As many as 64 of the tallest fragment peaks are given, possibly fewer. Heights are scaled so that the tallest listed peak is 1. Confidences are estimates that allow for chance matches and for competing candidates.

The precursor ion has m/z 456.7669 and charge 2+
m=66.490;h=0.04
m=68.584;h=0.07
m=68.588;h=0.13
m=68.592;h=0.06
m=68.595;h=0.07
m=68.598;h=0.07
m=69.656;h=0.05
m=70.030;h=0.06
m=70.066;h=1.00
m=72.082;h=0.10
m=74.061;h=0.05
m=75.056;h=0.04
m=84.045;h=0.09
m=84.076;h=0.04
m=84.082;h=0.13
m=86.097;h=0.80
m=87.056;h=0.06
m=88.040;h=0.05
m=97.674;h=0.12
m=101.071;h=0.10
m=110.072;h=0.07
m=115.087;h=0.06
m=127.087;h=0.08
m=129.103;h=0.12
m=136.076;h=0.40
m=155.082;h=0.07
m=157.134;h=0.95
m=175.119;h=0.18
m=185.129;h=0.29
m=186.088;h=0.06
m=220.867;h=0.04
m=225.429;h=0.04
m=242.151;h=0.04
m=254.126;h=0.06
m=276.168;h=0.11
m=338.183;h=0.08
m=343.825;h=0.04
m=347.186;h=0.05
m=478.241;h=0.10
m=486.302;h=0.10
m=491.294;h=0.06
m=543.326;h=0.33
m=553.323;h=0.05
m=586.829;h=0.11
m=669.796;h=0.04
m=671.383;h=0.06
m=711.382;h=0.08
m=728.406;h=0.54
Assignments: y1 (175.119); y2 (276.168); y4 (486.302); y5 (543.326); y6 (671.383); y7 (728.406); b2 (185.129); b3 (242.151); y7-NH3 (711.382); a2 (157.134); internal GP-CO (127.087); internal GP (155.082); internal GQ (186.088); immonium P (70.066); immonium T (74.061); immonium Q-NH3 (84.045); immonium L/I (86.097); immonium Q (101.071)
Sequences that fit:
  ALGQGPITR - confident, 99%
Modified residues: none
Error: +0.4 ppm
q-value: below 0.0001
Protein match: TRUD domain-containing protein (LtaPh_1112700, A0A640KAZ6)
Species: Leishmania tarentolae
Observed mass: 911.519 Da

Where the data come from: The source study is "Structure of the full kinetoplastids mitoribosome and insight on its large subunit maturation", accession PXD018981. Species in the dataset: Leishmania tarentolae and Trypanosoma cruzi cruzi. The proteins were cleaved with trypsin. Setup: Q Exactive, HCD.